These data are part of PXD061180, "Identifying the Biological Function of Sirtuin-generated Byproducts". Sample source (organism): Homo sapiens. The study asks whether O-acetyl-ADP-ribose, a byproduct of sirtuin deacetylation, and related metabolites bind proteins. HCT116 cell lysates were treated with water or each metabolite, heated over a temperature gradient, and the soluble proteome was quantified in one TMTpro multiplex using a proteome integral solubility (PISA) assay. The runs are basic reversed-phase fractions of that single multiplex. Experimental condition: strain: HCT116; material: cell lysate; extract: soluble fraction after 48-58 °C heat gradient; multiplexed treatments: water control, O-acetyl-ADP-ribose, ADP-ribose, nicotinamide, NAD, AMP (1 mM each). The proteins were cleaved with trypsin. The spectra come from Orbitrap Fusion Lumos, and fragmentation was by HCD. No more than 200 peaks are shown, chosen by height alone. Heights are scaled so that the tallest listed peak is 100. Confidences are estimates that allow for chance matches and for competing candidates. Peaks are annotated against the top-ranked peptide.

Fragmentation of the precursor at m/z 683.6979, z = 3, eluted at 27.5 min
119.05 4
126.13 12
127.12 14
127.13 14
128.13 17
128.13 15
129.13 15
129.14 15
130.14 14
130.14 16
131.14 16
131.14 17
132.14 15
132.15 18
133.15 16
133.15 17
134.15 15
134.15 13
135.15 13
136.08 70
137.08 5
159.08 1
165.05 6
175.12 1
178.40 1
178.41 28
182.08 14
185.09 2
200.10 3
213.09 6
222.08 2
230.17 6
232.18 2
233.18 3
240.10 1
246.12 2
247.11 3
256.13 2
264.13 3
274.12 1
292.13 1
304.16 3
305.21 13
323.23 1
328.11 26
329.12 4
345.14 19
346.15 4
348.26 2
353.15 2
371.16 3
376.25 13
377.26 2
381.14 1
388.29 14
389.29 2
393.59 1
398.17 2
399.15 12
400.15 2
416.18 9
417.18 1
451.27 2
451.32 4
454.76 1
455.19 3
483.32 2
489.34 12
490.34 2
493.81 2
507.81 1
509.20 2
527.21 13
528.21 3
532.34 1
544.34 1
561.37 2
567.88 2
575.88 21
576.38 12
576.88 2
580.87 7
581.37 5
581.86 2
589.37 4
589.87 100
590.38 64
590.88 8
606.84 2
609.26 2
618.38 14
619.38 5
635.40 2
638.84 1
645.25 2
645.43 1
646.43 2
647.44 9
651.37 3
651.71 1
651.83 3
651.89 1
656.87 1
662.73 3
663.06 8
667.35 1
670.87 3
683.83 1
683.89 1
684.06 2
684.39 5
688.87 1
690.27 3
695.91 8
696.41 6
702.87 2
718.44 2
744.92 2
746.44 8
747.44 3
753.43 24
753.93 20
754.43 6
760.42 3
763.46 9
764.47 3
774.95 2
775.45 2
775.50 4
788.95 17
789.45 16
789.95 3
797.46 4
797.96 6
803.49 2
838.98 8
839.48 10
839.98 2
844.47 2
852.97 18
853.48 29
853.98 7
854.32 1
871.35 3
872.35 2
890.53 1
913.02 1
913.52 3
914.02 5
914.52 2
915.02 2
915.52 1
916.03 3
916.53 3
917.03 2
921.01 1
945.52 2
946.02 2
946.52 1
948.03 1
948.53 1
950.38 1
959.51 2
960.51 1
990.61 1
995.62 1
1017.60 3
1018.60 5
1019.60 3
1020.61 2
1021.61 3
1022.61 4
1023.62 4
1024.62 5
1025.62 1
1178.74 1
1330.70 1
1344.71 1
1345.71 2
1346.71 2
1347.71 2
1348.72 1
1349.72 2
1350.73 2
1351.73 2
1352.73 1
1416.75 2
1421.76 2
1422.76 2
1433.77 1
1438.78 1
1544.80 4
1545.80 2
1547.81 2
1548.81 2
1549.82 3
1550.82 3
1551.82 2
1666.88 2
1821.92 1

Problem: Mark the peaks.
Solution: reporter = 126.13; reporter = 127.12; reporter = 127.13; reporter = 128.13; reporter = 128.13; reporter = 129.13; reporter = 129.14; reporter = 130.14; reporter = 130.14; reporter = 131.14; reporter = 131.14; reporter = 132.14; reporter = 132.15; reporter = 133.15; reporter = 133.15; reporter = 134.15; reporter = 134.15; reporter = 135.15; immonium Y = 136.08; immonium Y iso1 = 137.08; y1 = 182.08; internal-PD-CO = 185.09; internal-AQ = 200.10; internal-PD = 213.09; internal-QY-CO = 264.13; internal-QY = 292.13; tag ion = 305.21; internal-PDD = 328.11; internal-PDD iso1 = 329.12; y2 = 345.14; y2 iso1 = 346.15; a1 = 348.26; b1 = 376.25; b1 iso1 = 377.26; internal-PDDA = 399.15; internal-PDDA iso1 = 400.15; y3-H2O = 455.19; b2 = 489.34; b2 iso1 = 490.34; y4-NH3 = 527.21; y4-NH3 iso1 = 528.21; internal-QK[TMTpro] = 561.37; b5-H2O 2+ = 580.87; b5-H2O 2+ iso1 = 581.37; b5 2+ = 589.87; b5 2+ iso1 = 590.38; b5 2+ iso2 = 590.88; b3 = 618.38; b3 iso1 = 619.38; internal-PDDAQY = 690.27; b7 2+ = 695.91; b7 2+ iso1 = 696.41; a4 = 718.44; b8-NH3 2+ = 744.92; b4 = 746.44; b4 iso1 = 747.44; b8 2+ = 753.43; b8 2+ iso1 = 753.93; b8 2+ iso2 = 754.43; internal-K[TMTpro]PDD = 760.42; b9 2+ = 788.95; b9 2+ iso1 = 789.45; b9 2+ iso2 = 789.95; internal-LEQK[TMTpro] = 803.49; b10-NH3 2+ = 844.47; b10 2+ = 852.97; b10 2+ iso1 = 853.48; b10 2+ iso2 = 853.98; y7 = 871.35; y7 iso1 = 872.35; b5 = 1178.74

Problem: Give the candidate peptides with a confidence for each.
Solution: [TMTpro]-ALEQK[TMTpro]PDDAQYY 0.99

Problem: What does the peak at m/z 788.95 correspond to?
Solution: It is b9 2+ at m/z 788.95: the first 9 residues (ALEQKPDDA), charge 2+.

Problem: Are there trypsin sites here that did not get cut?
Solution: Zero missed sites.

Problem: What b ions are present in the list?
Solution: b1, b2, b3, b4, b5, b7, b8, b9 and b10.

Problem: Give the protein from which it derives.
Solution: Protein SGT1 homolog (SUGT1, Q9Y2Z0), residues 37 to 48.